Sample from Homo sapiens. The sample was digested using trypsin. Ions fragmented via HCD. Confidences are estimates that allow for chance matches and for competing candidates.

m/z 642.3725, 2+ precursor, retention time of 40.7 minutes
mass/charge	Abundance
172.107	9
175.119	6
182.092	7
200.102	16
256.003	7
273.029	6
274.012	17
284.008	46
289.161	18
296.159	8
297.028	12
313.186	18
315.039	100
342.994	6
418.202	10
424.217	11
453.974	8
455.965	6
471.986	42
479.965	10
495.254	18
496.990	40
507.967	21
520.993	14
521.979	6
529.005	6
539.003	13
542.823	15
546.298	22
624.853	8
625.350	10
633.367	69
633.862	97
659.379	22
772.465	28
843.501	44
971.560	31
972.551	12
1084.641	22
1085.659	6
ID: QALQALLKENR, 0.99
Mods: none | Precursor mass error: -4.1 ppm | Matched intensity: 54% | Backbone bonds with an ion: 9 of 10
Identified fragments: a2 (172.107), y1 (175.119), b2-H2O (182.092), b2 (200.102), y2 (289.161), b3-NH3 (296.159), b3 (313.186), y3 (418.202), b4-NH3 (424.217), b5-NH3 (495.254), y9(2+) (542.823), y4 (546.298), precursor-H2O(2+) (633.367), precursor-NH3(2+) (633.862), y5 (659.379), y6 (772.465), y7 (843.501), y8 (971.560), y9 (1084.641)